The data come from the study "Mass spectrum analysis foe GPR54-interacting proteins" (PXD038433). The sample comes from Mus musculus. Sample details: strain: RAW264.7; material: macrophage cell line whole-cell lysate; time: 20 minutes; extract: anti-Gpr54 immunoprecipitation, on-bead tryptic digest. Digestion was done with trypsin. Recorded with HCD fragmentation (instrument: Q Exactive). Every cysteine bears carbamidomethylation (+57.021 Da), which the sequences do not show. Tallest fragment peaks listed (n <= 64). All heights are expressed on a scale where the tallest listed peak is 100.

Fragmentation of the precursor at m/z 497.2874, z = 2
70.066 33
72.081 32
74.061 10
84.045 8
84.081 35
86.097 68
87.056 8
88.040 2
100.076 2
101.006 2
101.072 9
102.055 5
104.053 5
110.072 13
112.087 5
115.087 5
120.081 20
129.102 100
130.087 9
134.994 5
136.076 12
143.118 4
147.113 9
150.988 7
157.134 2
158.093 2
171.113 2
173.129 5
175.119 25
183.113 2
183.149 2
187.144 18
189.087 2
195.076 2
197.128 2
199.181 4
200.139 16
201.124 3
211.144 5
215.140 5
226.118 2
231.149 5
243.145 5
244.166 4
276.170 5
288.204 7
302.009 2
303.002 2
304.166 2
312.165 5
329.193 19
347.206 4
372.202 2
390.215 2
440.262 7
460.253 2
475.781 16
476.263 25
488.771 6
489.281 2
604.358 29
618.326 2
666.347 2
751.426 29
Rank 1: (+43.01)-AKFKFPGR [probable]
Elemental formula: C47H72N14O10; Calculated monoisotopic mass: 992.5556 Da; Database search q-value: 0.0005; Precursor neutral mass: 992.560 Da
Labelled peaks: imm(K-NH3) (84.081), imm(P) (70.066), y6 (751.426), y5 (604.358), y4 (476.263), y1 (175.119), imm(F) (120.081), y3 (329.193), a1 (87.056), y7++ (440.262), precursor-NH3++ (488.771), b2 (243.145), imm(R-NH3) (112.087), y3-NH3 (312.165), y1-NH3 (158.093), b2-NH3 (226.118), b3-H2O (372.202), b3 (390.215)